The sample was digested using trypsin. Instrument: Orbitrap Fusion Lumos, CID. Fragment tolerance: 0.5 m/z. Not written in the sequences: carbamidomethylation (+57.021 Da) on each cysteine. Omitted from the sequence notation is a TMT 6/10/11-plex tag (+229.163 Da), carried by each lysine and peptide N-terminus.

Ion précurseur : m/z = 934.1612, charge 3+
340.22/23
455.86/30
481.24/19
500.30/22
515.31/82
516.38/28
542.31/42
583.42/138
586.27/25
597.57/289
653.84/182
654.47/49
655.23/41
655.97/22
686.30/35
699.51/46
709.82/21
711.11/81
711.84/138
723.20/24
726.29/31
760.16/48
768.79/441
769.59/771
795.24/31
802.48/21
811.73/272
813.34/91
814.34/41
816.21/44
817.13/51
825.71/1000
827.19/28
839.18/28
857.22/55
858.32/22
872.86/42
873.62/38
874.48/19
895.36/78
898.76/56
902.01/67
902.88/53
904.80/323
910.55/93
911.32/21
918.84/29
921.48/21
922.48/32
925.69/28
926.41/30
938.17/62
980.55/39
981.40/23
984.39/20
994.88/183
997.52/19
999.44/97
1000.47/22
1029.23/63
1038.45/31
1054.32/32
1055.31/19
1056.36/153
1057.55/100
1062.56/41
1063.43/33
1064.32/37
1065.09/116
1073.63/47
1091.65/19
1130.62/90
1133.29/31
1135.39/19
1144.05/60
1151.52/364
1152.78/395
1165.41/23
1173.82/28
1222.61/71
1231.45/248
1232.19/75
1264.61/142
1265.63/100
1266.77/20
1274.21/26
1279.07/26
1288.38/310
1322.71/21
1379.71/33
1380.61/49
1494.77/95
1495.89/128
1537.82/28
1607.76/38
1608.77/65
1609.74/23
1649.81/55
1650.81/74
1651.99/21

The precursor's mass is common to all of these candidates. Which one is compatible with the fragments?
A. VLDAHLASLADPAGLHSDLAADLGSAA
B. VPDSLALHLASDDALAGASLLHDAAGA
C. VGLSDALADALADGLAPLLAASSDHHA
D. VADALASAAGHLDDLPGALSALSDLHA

Option D. Matched b and y ions per candidate: 3 for A, 10 for B, 4 for C and 35 for D.

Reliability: 99%
Ions assigned:
340.22 → y3
542.31 → y5
726.29 → y7
813.34 → y8
926.41 → y9
997.52 → y10
1151.52 → y12
1264.61 → y13
1379.71 → y14
1494.77 → y15
1607.76 → y16
872.86 → y17^2
515.31 → b3
586.27 → b4
999.44 → b9
597.57 → b11^2
653.84 → b12^2
711.84 → b13^2
768.79 → b14^2
1649.81 → b15
825.71 → b15^2
994.88 → b19^2
1073.63 → b21^2
1231.45 → b24^2
904.80 → b26^3
910.55 → b8-H2O
516.38 → b3 13C
814.34 → y8 13C
1000.47 → b9 13C
1265.63 → y13 13C